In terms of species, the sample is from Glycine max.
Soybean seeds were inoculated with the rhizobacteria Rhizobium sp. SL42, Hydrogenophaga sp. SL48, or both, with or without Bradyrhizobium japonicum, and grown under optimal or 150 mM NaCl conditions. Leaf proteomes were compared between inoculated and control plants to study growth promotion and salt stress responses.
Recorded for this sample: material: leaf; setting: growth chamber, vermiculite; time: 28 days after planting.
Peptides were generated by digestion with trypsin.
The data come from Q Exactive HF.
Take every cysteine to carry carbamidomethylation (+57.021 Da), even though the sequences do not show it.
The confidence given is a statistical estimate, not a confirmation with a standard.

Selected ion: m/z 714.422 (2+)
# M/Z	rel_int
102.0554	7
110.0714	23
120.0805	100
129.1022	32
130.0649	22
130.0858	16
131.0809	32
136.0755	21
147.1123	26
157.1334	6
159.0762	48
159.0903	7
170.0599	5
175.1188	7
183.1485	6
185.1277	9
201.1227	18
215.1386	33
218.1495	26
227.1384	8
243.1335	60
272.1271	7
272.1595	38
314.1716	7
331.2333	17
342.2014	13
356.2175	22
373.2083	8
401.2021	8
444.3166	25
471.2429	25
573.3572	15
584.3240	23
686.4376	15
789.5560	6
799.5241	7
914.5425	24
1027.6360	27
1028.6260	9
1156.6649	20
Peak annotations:
147.1123,y1
218.1495,y2
331.2333,y3
444.3166,y4
573.3572,y5
686.4376,y6
799.5241,y7
914.5425,y8
1027.6360,y9
159.0762,b2
272.1595,b3
401.2021,b4
129.1022,y1-H2O
130.0858,y1-NH3
201.1227,y2-NH3
131.0809,a2
373.2083,a4
157.1334,int. AL-CO
185.1277,int. AL
215.1386,int. LE-CO
243.1335,int. LE
314.1716,int. ALE
342.2014,int. LDL
356.2175,int. LEL
471.2429,int. LELD
102.0554,imm E
Sequence: SALELDLLEIIAK - 99%
Mods: none
Elemental formula: C65H114N14O21
Monoisotopic mass: 1426.8283 Da
Matched intensity: 68%
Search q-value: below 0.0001
Measured neutral mass: 1426.829 Da
Order not shown by the fragments: S1-A2